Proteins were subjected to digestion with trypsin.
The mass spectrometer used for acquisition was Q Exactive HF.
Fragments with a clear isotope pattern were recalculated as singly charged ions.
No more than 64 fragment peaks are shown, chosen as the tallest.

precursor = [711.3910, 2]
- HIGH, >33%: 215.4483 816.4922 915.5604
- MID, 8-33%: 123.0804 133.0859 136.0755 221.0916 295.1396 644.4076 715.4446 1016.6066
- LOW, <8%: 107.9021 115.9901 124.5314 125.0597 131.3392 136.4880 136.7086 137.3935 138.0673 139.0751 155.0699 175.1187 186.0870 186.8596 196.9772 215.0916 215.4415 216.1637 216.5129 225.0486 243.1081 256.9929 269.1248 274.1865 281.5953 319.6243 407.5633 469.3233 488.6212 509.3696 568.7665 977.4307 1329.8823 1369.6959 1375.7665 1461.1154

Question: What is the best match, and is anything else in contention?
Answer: YGGQTVTAGSIIVR, probability 99%

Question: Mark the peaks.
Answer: 136.0755 -> imm Y, 175.1187 -> y1, 186.0870 -> GQ internal, 221.0916 -> b2, 243.1081 -> GGQ internal, 274.1865 -> y2, 644.4076 -> y6, 715.4446 -> y7, 816.4922 -> y8, 915.5604 -> y9, 1016.6066 -> y10

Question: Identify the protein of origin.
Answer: Large ribosomal subunit protein bL27 (rpmA, P74267), residues 26 to 39.